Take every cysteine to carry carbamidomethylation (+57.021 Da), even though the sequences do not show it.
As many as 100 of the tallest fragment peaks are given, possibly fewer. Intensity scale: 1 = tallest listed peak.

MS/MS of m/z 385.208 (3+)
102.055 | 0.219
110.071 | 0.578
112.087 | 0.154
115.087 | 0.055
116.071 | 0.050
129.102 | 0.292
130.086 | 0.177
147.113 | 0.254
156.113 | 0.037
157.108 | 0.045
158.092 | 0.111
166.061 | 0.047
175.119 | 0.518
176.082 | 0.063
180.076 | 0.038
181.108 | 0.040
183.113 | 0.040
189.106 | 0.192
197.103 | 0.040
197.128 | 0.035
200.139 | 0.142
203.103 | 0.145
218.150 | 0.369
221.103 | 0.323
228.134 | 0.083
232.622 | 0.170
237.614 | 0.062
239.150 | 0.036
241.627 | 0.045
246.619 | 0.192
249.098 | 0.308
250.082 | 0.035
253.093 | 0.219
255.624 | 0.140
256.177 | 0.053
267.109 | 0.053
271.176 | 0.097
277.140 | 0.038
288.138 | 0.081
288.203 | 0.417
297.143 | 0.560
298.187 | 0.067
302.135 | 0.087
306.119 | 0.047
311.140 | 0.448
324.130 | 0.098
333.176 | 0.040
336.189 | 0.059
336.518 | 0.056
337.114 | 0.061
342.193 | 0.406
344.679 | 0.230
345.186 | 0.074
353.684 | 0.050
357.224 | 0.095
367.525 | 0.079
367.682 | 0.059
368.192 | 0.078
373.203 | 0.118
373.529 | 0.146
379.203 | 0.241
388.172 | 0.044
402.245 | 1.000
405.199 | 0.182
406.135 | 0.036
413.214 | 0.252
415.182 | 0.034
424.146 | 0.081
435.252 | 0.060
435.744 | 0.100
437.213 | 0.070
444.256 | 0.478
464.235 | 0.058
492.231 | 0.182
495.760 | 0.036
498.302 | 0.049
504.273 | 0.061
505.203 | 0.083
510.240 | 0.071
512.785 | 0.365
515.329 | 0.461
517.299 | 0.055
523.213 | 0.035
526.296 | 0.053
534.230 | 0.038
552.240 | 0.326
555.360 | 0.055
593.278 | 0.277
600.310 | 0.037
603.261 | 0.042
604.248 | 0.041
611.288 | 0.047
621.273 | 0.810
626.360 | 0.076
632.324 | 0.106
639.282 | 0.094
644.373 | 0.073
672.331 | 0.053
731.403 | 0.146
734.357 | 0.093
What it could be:
1. EHRSELNLR, probability 0.99
Modifications: none; Chemical formula: C47H80N18O16; Monoisotopic mass: 1152.6000 Da; Matched intensity: 57%; Protein match: Glucose-6-phosphate isomerase (GPI, P06744); Residues: 19-27; Neutral mass: 1152.602 Da; Order not fixed by the main ion series: none
Ions assigned: 102.055: a1, 110.071: H immonium, 112.087: R-NH3 immonium, 157.108: y1-H2O, 158.092: y1-NH3, 175.119: y1, 200.139: internal LN-CO, 203.103: b3-H2O²⁺, 228.134: internal LN, 246.619: b4-H2O²⁺, 249.098: b2-H2O, 255.624: b4²⁺, 267.109: b2, 271.176: y2-NH3, 288.203: y2, 311.140: b5-H2O²⁺, 342.193: y8³⁺, 367.682: b6-H2O²⁺, 379.203: precursor-H2O³⁺, 402.245: y3, 405.199: b3-H2O, 435.252: y7-H2O²⁺, 435.744: y7-NH3²⁺, 444.256: y7²⁺, 492.231: b4-H2O, 498.302: y4-NH3, 504.273: y8-NH3²⁺, 510.240: b4, 512.785: y8²⁺, 515.329: y4, 611.288: a5, 621.273: b5-H2O, 626.360: y5-H2O, 639.282: b5, 644.373: y5, 731.403: y6, 734.357: b6-H2O

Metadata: Sample species: Homo sapiens. Experimental condition: material: right atrium biopsy; clinical group: mitral valve regurgitation; fraction: 5. The proteins had been digested by trypsin. Fragmentation by HCD; spectra measured on Q Exactive.